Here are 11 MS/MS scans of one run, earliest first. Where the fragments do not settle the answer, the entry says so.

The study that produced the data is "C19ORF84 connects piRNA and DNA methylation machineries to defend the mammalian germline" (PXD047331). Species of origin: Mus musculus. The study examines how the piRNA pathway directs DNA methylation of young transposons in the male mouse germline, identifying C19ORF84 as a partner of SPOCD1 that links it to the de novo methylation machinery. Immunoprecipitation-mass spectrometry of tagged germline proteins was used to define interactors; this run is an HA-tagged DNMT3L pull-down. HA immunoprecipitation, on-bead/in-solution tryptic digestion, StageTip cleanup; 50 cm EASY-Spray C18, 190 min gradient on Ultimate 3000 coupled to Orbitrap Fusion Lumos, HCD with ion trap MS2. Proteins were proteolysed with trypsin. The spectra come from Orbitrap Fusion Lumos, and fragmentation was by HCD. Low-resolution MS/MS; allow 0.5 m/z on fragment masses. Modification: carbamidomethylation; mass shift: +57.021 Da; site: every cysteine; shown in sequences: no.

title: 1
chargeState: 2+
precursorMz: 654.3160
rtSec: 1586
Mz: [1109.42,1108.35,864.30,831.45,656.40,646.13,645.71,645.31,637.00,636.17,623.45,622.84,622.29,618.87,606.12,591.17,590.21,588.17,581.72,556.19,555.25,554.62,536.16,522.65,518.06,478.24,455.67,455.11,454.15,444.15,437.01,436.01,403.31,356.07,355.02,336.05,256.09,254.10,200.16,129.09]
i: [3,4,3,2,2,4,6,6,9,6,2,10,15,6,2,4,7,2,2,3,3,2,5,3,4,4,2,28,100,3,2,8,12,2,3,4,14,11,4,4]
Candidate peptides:
  AKEDSGNKPM[+15.9949]SK, probability 0.99
Intensity explained: 13%
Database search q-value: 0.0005
Protein: Survival of motor neuron-related-splicing factor 30 (Smndc1, Q8BGT7)
Fragment assignments: [(129.09, "y1-18"), (200.16, "b2"), (444.15, "b4"), (478.24, "y4"), (554.62, "y10^2+"), (606.12, "y5"), (618.87, "y11^2+"), (645.31, "precursor-18^2+"), (864.30, "y8"), (1108.35, "y10"), (1109.42, "y10 isotope")]

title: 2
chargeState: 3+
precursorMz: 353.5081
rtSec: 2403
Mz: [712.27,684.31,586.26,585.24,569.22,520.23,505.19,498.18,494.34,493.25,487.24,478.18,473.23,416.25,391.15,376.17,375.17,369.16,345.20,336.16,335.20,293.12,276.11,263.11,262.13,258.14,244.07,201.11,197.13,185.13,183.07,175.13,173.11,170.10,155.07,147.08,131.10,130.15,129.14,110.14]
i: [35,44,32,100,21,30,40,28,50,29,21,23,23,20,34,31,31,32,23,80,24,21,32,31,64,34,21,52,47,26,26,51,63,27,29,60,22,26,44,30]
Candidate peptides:
  ICTVSEHGR, probability 0.95
Intensity explained: 29%
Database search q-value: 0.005
Protein: Obscurin-like protein 1 (Obsl1, D3YYU8)
Fragment assignments: [(110.14, "immonium H"), (175.13, "y1"), (185.13, "y3^2+"), (293.12, "y5^2+"), (369.16, "y3"), (375.17, "b3"), (473.23, "y8^2+"), (498.18, "y4"), (585.24, "y5"), (586.26, "y5 isotope"), (684.31, "y6")]

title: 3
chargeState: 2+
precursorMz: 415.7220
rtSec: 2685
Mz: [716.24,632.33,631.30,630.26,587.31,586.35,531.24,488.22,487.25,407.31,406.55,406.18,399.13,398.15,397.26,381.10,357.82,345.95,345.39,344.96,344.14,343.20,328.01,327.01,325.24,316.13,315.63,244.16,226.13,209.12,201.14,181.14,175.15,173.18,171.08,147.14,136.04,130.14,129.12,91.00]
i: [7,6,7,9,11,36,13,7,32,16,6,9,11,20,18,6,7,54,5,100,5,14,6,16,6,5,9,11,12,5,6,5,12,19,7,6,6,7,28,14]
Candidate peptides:
  EAVSTPAR, probability 0.75
Fragment assignments: [(173.18, "a2"), (175.15, "y1"), (201.14, "b2"), (315.63, "y6^2+"), (325.24, "y3-18"), (343.20, "y3"), (488.22, "b5"), (531.24, "y5"), (630.26, "y6")]

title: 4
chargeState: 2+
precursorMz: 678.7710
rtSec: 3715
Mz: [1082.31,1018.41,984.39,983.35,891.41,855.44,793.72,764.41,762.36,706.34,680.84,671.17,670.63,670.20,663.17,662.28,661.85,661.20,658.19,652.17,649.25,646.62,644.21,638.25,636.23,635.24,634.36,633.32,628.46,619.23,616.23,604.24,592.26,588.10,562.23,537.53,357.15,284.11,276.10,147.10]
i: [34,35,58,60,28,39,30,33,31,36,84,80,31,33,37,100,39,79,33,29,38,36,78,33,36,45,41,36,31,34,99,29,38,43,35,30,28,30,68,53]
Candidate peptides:
  DCVEM[+15.9949]NGCLSR, probability 0.90
Intensity explained: 11%
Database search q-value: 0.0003
Protein: Signal peptide, CUB and EGF-like domain-containing protein 1 (Scube1, Q6NZL8)
Fragment assignments: [(276.10, "b2"), (357.15, "b3-18"), (592.26, "y5"), (670.20, "precursor-18^2+"), (706.34, "y6")]

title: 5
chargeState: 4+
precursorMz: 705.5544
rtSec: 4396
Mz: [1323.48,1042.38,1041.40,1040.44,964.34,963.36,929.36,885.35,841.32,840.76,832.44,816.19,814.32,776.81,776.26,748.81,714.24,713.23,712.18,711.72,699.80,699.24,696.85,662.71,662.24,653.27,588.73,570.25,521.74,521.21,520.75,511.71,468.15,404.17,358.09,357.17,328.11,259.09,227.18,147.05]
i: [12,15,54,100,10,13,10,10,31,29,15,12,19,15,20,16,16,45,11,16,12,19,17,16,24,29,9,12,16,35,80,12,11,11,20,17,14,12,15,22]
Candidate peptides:
  EHHPEEGFSGSEVEEVPETPCGSHR, probability 0.90
Intensity explained: 66%
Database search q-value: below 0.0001
Fragment assignments: [(357.17, "y6^2+"), (404.17, "b3"), (520.75, "y9^2+"), (570.25, "y10^2+"), (653.27, "b12-18^2+"), (662.24, "b12^2+"), (699.24, "y12^2+"), (711.72, "b13^2+"), (713.23, "y6"), (714.24, "y6 isotope"), (748.81, "y13^2+"), (776.26, "b14^2+"), (814.32, "y7"), (816.19, "b7"), (841.32, "b15^2+"), (885.35, "y16^2+"), (929.36, "y17^2+"), (963.36, "b8"), (964.34, "b8 isotope"), (1040.44, "y9"), (1041.40, "y9 isotope"), (1323.48, "b12")]

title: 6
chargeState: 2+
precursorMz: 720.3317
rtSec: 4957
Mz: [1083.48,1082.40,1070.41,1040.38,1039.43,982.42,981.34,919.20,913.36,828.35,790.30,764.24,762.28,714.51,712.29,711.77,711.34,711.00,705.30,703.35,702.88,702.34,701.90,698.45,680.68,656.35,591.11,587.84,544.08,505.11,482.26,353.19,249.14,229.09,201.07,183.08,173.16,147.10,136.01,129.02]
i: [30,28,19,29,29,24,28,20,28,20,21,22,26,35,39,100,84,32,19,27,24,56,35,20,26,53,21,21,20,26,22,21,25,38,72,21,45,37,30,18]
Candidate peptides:
  DIETSEEM[+15.9949]LTQK, probability 0.90
Intensity explained: 25%
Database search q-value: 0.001
Protein: Inhibitor of nuclear factor kappa-B kinase-interacting protein (Ikbip, Q9DBZ1)
Fragment assignments: [(129.02, "y1-18"), (147.10, "y1"), (201.07, "a2"), (229.09, "b2"), (482.26, "y8-18^2+"), (711.34, "precursor-18^2+"), (981.34, "y8"), (1082.40, "y9")]

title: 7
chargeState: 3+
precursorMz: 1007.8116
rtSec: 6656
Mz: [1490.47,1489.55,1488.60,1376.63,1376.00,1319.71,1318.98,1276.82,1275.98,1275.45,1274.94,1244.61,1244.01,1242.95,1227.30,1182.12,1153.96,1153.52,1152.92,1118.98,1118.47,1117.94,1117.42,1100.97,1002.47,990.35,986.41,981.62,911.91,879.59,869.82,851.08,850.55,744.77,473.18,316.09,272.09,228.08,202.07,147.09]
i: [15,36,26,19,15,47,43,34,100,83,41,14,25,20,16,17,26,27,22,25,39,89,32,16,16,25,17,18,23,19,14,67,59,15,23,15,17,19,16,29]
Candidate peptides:
  SAINSPM[+15.9949]APALVDIHPEDTQLEENEER, probability 0.90
Intensity explained: 36%
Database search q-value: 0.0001
Protein: Beta-parvin (Parvb, Q9ES46)
Fragment assignments: [(272.09, "b3"), (473.18, "b5"), (744.77, "y12^2+"), (850.55, "y22^3+"), (869.82, "y14^2+"), (879.59, "y23^3+"), (1117.94, "y19^2+"), (1153.52, "y20^2+"), (1244.61, "y10-18"), (1275.45, "y22^2+"), (1318.98, "y23^2+"), (1376.00, "y24^2+"), (1488.60, "y12")]

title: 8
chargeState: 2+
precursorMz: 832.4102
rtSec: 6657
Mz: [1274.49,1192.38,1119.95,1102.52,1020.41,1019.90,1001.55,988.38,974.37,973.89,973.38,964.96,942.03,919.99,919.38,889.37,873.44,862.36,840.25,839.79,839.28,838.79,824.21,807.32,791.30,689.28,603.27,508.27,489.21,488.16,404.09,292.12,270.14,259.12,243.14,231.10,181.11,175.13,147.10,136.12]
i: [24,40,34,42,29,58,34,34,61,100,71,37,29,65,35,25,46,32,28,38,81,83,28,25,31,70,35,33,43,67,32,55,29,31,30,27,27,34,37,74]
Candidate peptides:
  LEM[+15.9949]GDTQALSLWQR, probability 0.99
Intensity explained: 24%
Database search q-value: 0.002
Protein: Probable arginine--tRNA ligase, mitochondrial (Rars2, Q3U186)
Fragment assignments: [(175.13, "y1"), (243.14, "b2"), (489.21, "y3"), (689.28, "y5"), (791.30, "b7"), (824.21, "precursor-17^2+"), (862.36, "b8"), (873.44, "y7"), (1001.55, "y8"), (1102.52, "y9"), (1274.49, "y11")]

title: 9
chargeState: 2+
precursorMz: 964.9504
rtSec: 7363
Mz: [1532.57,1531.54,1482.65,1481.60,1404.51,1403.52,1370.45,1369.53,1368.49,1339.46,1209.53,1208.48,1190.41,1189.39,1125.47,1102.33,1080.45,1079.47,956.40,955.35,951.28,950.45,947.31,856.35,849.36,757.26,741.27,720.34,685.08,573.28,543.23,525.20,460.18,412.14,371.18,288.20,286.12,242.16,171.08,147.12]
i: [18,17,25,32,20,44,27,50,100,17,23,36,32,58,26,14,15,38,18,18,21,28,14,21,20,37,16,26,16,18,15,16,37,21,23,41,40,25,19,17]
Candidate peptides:
  STASTLCEETEFLGDIR, probability 0.99
Intensity explained: 51%
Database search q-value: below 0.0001
Protein: PR domain-containing protein 11 (Prdm11, A0A5F8MPE3)
Fragment assignments: [(171.08, "b2-18"), (242.16, "b3-18"), (288.20, "y2"), (460.18, "y4"), (543.23, "b6-18"), (573.28, "y5"), (685.08, "y11^2+"), (720.34, "y6"), (741.27, "y12^2+"), (849.36, "y7"), (950.45, "y8"), (951.28, "y8 isotope"), (1079.47, "y9"), (1208.48, "y10"), (1368.49, "y11"), (1369.53, "y11 isotope"), (1481.60, "y12"), (1482.65, "y12 isotope")]

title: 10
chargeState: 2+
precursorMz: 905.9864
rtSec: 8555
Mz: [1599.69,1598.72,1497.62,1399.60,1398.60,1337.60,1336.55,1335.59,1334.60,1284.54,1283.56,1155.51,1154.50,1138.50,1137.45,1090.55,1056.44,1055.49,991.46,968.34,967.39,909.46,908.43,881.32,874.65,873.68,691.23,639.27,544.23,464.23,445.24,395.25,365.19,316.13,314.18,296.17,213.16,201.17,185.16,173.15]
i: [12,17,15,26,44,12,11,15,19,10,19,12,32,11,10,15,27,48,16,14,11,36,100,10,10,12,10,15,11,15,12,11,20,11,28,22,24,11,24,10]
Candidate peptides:
  LVTVDEVM[+15.9949]PSFLVAFK, probability 0.99
Intensity explained: 72%
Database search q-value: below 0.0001
Protein: Octanoyl-[acyl-carrier-protein]:protein N-octanoyltransferase LIPT2, mitochondrial (Lipt2, Q9D009)
Fragment assignments: [(185.16, "a2"), (213.16, "b2"), (296.17, "b3-18"), (314.18, "b3"), (365.19, "y3"), (395.25, "b4-18"), (464.23, "y4"), (639.27, "b6-18"), (908.43, "y8"), (909.46, "y8 isotope"), (1055.49, "y9"), (1056.44, "y9 isotope"), (1137.45, "y10-17"), (1154.50, "y10"), (1155.51, "y10 isotope"), (1283.56, "y11"), (1284.54, "y11 isotope"), (1398.60, "y12"), (1399.60, "y12 isotope"), (1497.62, "y13"), (1598.72, "y14"), (1599.69, "y14 isotope")]

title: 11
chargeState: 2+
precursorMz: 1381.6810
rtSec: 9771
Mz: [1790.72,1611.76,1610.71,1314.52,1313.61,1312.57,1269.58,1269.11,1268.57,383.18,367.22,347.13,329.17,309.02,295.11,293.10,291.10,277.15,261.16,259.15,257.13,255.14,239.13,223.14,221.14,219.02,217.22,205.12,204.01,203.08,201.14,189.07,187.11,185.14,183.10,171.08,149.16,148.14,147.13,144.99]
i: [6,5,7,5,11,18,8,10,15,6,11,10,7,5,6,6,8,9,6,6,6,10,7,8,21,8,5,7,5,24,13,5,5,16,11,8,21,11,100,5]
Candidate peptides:
  SDLPFFDACVANLPYQISSPFVFK, probability 0.60
Fragment assignments: [(147.13, "y1"), (185.14, "b2-18"), (203.08, "b2"), (277.15, "y2-17"), (1312.57, "y11"), (1313.61, "y11 isotope"), (1610.71, "y14"), (1611.76, "y14 isotope")]